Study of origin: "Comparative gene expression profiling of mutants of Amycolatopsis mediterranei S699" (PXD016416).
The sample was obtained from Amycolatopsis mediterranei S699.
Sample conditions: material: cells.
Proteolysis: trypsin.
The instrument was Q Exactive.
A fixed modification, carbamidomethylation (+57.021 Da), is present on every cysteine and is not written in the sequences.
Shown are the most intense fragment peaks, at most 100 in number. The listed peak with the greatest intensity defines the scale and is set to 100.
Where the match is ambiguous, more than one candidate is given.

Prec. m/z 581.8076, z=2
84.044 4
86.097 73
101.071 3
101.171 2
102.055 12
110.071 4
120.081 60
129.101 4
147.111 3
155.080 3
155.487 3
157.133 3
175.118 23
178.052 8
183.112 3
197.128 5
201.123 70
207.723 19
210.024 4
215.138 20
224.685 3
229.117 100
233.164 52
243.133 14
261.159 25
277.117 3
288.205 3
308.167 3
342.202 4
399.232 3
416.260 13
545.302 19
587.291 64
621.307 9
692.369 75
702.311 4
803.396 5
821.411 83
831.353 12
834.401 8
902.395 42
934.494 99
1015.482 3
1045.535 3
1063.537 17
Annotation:
84.044: immonium E-H2O
86.097: immonium L/I
101.071: immonium Q
102.055: immonium E
120.081: immonium F
175.118: y1
201.123: a2
215.138: internal EI-CO
229.117: b2
243.133: internal EI
277.117: internal EF
288.205: y2
342.202: b3
399.232: y3-NH3
416.260: y3
545.302: y4
692.369: y5
803.396: y6-H2O
821.411: y6
934.494: y7
1045.535: y8-H2O
1063.537: y8
Match: VEIEFEQLR
How sure: 0.99
Modified residues: none; Elemental formula: C52H83N13O17; Intensity explained: 71%; Backbone bonds with an ion: 8 of 8; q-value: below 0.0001; Order taken from the database: none